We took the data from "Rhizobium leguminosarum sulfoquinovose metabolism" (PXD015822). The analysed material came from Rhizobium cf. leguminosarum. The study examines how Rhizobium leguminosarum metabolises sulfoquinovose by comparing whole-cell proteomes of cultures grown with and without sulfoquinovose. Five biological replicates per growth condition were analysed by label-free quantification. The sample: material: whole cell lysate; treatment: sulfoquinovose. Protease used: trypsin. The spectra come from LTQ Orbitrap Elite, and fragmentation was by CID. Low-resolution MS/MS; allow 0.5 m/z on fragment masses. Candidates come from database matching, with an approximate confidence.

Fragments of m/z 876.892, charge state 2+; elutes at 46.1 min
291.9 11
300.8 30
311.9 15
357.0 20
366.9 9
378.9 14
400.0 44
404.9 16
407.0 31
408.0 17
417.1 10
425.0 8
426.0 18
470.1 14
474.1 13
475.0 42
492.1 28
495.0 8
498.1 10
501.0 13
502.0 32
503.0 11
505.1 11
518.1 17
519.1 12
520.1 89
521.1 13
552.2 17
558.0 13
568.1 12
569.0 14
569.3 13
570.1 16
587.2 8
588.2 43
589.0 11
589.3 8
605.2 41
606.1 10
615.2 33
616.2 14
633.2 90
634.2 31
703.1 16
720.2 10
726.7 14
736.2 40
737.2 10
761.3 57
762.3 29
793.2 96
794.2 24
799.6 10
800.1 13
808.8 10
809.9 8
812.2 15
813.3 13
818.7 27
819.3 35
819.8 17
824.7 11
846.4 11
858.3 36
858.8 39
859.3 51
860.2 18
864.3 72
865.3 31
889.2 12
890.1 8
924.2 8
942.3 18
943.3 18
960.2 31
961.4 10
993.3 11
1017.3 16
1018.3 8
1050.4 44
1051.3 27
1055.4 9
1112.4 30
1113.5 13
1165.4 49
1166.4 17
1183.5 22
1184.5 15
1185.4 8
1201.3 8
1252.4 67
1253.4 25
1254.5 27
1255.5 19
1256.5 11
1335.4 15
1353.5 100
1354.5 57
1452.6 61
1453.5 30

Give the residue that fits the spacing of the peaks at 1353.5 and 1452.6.
The gap equals 99.1 and corresponds to valine (V), which has a residue mass of 99.1.

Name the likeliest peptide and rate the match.
#1 NWVTSDGEAGPSGSGGFK | 0.99

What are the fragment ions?
  400.0 b3
  495.0 y5
  501.0 b4
  552.2 y6
  570.1 b5-H2O
  588.2 b5
  703.1 b6
  726.7 y16++
  736.2 y8
  737.2 y8 M+1
  793.2 y9
  794.2 y9 M+1
  864.3 y10
  865.3 y10 M+1
  889.2 b8
  890.1 b8 M+1
  942.3 b9-H2O
  943.3 b9-NH3
  960.2 b9
  961.4 b9 M+1
  993.3 y11
  1017.3 b10
  1018.3 b10 M+1
  1050.4 y12
  1051.3 y12 M+1
  1165.4 y13
  1166.4 y13 M+1
  1183.5 b12-H2O
  1184.5 b12-H2O M+1
  1201.3 b12
  1252.4 y14
  1253.4 y14 M+1
  1353.5 y15
  1354.5 y15 M+1
  1452.6 y16
  1453.5 y16 M+1